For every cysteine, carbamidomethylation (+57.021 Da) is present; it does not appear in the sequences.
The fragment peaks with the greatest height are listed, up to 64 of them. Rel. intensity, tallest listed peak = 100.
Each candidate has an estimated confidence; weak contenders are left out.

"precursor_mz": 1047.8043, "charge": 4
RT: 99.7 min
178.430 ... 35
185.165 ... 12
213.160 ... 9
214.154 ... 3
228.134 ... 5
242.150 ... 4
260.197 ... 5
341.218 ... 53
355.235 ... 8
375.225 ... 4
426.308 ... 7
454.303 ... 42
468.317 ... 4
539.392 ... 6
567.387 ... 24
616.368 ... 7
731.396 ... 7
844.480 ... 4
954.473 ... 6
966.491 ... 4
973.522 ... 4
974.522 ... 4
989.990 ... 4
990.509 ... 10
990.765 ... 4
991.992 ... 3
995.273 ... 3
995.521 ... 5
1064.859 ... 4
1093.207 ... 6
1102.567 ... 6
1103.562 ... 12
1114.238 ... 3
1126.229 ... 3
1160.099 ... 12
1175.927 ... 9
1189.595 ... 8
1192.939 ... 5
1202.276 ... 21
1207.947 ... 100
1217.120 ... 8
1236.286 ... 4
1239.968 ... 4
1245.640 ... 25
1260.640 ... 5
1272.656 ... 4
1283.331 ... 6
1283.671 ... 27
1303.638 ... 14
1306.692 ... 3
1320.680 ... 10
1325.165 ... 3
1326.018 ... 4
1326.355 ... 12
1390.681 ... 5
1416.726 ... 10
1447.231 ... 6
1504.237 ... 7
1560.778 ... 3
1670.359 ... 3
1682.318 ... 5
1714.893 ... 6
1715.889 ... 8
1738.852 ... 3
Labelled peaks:
mz,ion
260.197,y2
375.225,y3
616.368,y5
731.396,y6
844.480,y7
973.522,y8
1102.567,y9
1189.595,y10
1303.638,y11
1416.726,y12
1714.893,y15
1207.947,y31+++
1245.640,y32+++
1283.331,y33+++
1326.018,y34+++
213.160,b2
341.218,b3
454.303,b4
567.387,b5
185.165,a2
426.308,a4
539.392,a5
214.154,internal QI-CO
228.134,internal VQ
242.150,internal QI
355.235,internal QIL
974.522,y8 M+1
1326.355,y34+++ M+1
1715.889,y15 M+1
Ranked matches:
1. IVQILPWEQNEQVKNFVASHIANILNSEELDIQDLK: 0.90
Chemical formula: C188H299N49O59; Theoretical neutral mass: 4187.1903 Da; Explained intensity: 62%; Bonds covered: 15 of 35; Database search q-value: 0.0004; Neutral mass: 4187.188 Da

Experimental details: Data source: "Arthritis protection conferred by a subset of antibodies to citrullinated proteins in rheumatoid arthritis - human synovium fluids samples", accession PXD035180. The sample is from Homo sapiens. Immunoprecipitated proteins in 2 M urea, reduced with DTT, alkylated with iodoacetamide, digested with LysC then trypsin, C18 desalted. Label-free nanoLC 80 min gradient on Orbitrap Fusion Lumos. Digestion was done with trypsin. Note that the data were acquired on Orbitrap Fusion Lumos with HCD fragmentation.